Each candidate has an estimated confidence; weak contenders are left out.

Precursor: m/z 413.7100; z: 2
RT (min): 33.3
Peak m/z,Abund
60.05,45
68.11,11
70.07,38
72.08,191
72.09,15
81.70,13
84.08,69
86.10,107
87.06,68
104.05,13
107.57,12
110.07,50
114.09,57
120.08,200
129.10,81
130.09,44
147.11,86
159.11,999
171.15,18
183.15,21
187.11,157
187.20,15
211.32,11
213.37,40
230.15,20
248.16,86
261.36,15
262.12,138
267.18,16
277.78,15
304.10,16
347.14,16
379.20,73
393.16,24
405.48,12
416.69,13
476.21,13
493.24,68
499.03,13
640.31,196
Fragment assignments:
147.11: y_1
248.16: y_2
379.20: y_3
493.24: y_4
640.31: y_5
187.11: b_2
129.10: y_1-H2O
130.09: y_1-NH3
230.15: y_2-H2O
60.05: a_1
159.11: a_2
262.12: internal-FN
347.14: internal-NMT
393.16: internal-FNM
72.08: immonium V
84.08: immonium K-NH3
87.06: immonium N
104.05: immonium M
120.08: immonium F
Potential peptides:
1) SVFNMTK	0.99
Theoretical neutral mass: 825.4055 Da
Precursor mass error: -0.0 ppm
Intensity explained: 83%
Cleavages seen: 5 of 6
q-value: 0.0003
Observed mass: 825.405 Da
Residues whose order the peaks leave open: S1-V2

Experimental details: The material is from Maribacter sp. MAR_2009_72. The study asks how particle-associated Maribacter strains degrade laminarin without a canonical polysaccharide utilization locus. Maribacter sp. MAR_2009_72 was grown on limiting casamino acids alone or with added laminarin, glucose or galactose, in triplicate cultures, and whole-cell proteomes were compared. The sample: strain: MAR_2009_72 (DSM 29384); material: cells; medium: HaHa_100V with 0.3 g/L casamino acids; treatment: galactose; dose: 2 g/L; time: harvest at OD600 0.25. Digestion was done with trypsin. The instrument was Q Exactive HF, and the fragmentation method was HCD.